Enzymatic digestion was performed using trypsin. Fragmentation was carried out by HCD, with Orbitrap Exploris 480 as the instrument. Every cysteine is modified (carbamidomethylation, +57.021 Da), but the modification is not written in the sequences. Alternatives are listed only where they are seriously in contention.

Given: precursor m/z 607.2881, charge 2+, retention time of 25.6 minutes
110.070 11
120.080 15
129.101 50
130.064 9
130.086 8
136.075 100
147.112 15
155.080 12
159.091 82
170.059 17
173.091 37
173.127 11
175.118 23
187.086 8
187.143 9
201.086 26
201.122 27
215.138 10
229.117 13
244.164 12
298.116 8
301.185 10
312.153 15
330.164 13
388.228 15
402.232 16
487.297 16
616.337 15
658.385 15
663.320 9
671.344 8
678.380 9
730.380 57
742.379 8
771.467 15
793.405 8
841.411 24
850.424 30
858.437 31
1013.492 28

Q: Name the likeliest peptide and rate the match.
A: AEYGDYITGPK
How sure: very strong, 99%

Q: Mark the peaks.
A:
129.101	y1-H2O
130.086	y1-NH3
136.075	imm(Y)
147.112	y1
173.091	a2
201.086	b2
244.164	y2
301.185	y3
402.232	y4
678.380	y6
793.405	y7
850.424	y8
1013.492	y9

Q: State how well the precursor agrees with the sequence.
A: Calc. m/z 607.2904, error -3.8 ppm.

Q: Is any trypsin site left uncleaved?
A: Missed sites: 0.

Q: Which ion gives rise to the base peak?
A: mz=136.075; ion=imm(Y); description=the immonium ion of tyrosine

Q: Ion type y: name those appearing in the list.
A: y1, y2, y3, y4, y6, y7, y8 and y9.